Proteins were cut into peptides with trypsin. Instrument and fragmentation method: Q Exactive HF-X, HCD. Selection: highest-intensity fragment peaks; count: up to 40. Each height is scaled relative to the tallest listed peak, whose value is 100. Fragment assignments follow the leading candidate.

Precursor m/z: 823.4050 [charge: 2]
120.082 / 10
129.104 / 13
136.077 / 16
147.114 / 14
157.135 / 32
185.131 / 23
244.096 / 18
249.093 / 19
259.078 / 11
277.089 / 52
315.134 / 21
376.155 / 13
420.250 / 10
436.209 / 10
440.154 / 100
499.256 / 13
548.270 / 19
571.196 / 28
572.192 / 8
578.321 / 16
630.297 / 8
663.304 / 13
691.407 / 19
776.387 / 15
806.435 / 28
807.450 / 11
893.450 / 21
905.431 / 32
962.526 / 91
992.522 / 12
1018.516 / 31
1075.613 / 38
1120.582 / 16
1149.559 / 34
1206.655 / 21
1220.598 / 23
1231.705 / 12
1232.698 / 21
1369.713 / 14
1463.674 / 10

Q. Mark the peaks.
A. 440.15: b3; 962.53: y10; 277.09: b2; 1075.61: y11; 571.20: b4; 806.44: y8; 1206.66: y12; 691.41: y7; 249.09: a2; 578.32: y6; 136.08: Y immonium; 147.11: y1; 1369.71: y13; 376.16: b3-CH4SO; 129.10: y1-H2O; 259.08: b2-H2O; 420.25: y4

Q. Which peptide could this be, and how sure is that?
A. M[Oxidation]EYMIGVDLGTTATK (0.99)
Probably mixed in: AIDQAMIELDGTENK (2+, m/z 824.40): 185.13: b2; 499.26: b5; 548.27: y5; 630.30: b6; 663.30: y6; 776.39: y7; 905.43: y8; 1018.52: y9; 1149.56: y10; 1220.60: y11